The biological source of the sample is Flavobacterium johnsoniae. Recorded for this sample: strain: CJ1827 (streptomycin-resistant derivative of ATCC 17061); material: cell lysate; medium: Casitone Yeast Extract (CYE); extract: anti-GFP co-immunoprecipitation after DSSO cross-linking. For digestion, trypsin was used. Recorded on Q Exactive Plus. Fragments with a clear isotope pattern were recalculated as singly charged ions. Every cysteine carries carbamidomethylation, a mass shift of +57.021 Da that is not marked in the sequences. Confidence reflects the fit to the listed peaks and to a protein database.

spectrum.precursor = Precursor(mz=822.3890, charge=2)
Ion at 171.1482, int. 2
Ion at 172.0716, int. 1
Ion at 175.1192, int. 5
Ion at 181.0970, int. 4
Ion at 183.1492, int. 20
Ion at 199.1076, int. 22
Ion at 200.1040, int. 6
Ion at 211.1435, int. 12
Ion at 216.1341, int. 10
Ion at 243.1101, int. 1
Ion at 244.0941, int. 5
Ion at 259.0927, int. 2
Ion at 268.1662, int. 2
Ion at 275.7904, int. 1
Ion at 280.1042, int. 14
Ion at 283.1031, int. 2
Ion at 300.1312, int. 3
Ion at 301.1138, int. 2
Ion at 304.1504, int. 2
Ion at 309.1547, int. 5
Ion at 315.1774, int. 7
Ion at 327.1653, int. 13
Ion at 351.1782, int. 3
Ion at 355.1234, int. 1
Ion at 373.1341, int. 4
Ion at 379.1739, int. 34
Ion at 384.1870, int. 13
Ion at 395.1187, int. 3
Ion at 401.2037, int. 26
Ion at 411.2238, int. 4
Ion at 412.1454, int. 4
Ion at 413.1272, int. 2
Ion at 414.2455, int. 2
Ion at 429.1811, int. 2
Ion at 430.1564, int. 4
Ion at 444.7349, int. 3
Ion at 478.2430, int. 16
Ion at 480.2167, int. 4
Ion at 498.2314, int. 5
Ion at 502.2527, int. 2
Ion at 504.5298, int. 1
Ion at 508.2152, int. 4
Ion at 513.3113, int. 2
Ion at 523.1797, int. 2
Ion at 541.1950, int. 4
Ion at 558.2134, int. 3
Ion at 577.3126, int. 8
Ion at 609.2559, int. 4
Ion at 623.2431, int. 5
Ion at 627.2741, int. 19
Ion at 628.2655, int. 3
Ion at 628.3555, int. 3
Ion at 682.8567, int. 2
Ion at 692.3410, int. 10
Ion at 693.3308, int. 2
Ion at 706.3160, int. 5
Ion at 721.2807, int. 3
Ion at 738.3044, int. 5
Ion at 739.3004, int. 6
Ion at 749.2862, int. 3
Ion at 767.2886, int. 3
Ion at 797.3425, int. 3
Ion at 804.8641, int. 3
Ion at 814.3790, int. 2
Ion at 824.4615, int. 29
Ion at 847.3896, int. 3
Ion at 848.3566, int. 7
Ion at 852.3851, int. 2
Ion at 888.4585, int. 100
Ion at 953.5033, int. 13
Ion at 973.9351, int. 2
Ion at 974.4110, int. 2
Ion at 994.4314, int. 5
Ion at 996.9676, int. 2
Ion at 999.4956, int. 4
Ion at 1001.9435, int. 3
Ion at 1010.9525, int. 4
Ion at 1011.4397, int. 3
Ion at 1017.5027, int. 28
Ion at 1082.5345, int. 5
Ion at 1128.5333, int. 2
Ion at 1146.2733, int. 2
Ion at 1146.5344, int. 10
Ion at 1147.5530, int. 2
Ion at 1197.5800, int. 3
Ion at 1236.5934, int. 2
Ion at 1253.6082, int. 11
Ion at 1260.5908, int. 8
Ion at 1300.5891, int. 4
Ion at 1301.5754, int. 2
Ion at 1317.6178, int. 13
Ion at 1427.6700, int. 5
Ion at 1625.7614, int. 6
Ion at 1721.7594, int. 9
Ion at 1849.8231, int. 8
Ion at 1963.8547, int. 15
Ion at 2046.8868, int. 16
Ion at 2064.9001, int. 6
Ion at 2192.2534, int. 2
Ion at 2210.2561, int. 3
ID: [Formyl]-VAQGNEEPVDVVGM[Oxidation]R
How sure: favoured
Alternative assignments: none in contention
Precursor neutral mass: 1642.763 Da
Annotated peaks: 888.4585 [y8], 379.1739 [y3], 824.4615 [y8-CH4SO], 1017.5027 [y9], 199.1076 [b2], 627.2741 [b6], 478.2430 [y4], 327.1653 [b3], 384.1870 [b4], 1317.6178 [y12], 953.5033 [y9-CH4SO], 1253.6082 [y12-CH4SO], 692.3410 [y6], 1146.5344 [y10], 577.3126 [y5], 1260.5908 [y11], 315.1774 [y3-CH4SO], 200.1040 [int(AQ)], 1427.6700 [y13-H2O], 738.3044 [b7-H2O], 175.1192 [y1], 309.1547 [b3-H2O], 244.0941 [int(NE)], 498.2314 [b5], 181.0970 [b2-H2O], 609.2559 [b6-H2O], 1300.5891 [y12-NH3], 373.1341 [int(NEE)], 480.2167 [b5-H2O], 999.4956 [y9-H2O], 430.1564 [int(GNEE)], 411.2238 [int(PVDV)], 444.7349 [y8 2+], 300.1312 [int(QGN)], 513.3113 [y5-CH4SO], 301.1138 [int(GNE)], 414.2455 [y4-CH4SO], 259.0927 [int(EE)], 1128.5333 [y10-H2O], 283.1031 [int(GNE-H2O)], 355.1234 [int(NEE-H2O)], 172.0716 [int(GN)]